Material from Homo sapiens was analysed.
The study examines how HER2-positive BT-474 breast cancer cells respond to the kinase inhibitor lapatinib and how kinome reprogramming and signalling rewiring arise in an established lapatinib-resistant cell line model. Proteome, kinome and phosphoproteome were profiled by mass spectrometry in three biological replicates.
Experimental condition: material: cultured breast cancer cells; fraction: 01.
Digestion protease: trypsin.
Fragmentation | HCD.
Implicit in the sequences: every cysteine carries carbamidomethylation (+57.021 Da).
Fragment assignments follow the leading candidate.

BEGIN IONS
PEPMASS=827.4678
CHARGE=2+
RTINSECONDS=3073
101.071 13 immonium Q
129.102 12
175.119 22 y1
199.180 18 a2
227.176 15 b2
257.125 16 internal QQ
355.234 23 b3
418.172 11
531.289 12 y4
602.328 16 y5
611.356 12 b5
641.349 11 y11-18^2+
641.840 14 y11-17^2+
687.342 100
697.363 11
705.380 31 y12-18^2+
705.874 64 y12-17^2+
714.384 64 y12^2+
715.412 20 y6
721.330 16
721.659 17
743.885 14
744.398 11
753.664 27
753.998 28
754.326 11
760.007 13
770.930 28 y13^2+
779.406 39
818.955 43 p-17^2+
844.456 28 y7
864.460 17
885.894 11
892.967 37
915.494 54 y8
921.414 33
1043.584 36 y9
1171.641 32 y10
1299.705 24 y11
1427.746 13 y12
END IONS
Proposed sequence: IIQQQKAELANIER (very high, 99%)
Mods: none | Formula: C71H124N22O23 | Precursor mass error: +0.0 ppm | Explained intensity: 60% | Backbone bonds with an ion: 11 of 13 | Taxon: Homo sapiens | Measured neutral mass: 1652.921 Da